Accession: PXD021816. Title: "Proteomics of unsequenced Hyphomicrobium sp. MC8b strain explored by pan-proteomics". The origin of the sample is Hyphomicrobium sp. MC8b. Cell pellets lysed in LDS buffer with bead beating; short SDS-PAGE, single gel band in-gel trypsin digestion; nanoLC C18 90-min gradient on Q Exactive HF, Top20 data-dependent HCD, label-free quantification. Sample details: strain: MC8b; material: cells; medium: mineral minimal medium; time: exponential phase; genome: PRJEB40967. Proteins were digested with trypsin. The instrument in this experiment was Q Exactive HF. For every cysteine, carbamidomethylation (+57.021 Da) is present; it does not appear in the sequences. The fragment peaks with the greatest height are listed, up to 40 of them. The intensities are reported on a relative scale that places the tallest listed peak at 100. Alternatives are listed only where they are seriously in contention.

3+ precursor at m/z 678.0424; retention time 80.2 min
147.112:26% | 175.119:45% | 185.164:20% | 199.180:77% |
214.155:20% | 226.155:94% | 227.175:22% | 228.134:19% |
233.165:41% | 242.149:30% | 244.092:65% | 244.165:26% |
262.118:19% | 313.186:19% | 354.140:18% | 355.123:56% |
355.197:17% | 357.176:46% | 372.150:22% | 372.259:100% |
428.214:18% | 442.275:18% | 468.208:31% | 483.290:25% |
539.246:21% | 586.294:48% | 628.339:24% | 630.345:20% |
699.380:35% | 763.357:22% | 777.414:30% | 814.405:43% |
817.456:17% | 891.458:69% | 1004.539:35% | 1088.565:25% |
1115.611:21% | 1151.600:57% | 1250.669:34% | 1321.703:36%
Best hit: ILQDQLAVFINFEEPKK (secure)
Modified residues: none
Elemental formula: C95H150N22O27
Share of listed intensity explained: 48%
Bond coverage: 10 of 16
Explained peaks:
| m/z | ion |
|---|---|
| 147.112 | y1 |
| 199.180 | a2 |
| 227.175 | b2 |
| 242.149 | y4-H2O 2+ |
| 313.186 | QLA internal |
| 355.197 | EPK internal |
| 357.176 | LQD internal |
| 372.150 | QDQ internal |
| 372.259 | y3 |
| 428.214 | DQLA internal |
| 483.290 | y4-H2O |
| 630.345 | y5 |
| 777.414 | y6 |
| 891.458 | y7 |
| 1004.539 | y8 |
| 1151.600 | y9 |
| 1250.669 | y10 |
| 1321.703 | y11 |